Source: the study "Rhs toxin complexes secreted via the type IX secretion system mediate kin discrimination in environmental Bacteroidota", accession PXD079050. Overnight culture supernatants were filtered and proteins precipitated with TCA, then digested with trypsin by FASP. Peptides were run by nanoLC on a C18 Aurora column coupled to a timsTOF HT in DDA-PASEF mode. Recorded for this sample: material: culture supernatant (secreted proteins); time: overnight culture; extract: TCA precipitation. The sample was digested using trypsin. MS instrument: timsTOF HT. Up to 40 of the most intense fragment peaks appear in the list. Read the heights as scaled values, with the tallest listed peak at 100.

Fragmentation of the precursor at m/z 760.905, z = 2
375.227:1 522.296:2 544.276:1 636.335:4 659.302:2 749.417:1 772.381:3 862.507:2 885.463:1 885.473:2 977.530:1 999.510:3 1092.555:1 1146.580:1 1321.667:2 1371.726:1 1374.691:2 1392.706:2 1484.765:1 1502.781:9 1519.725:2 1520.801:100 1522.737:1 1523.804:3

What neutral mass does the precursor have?
The calculation (m/z − 1.00728) × 2 returns 1519.795 Da.

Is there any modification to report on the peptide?
No modifications to list.

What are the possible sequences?
KATQDDLINFLDK (very strong)

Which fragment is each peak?
* 375.227 = y3
* 522.296 = y4
* 544.276 = b5
* 636.335 = y5
* 659.302 = b6
* 749.417 = y6
* 772.381 = b7
* 862.507 = y7
* 885.463 = b8
* 977.530 = y8
* 999.510 = b9
* 1092.555 = y9
* 1146.580 = b10
* 1321.667 = y11
* 1374.691 = b12
* 1392.706 = y12
* 1520.801 = prec

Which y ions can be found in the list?
y3, y4, y5, y6, y7, y8, y9, y11 and y12.

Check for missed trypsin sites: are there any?
Yes; the enzyme missed 1, after K1.

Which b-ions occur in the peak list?
b5, b6, b7, b8, b9, b10 and b12.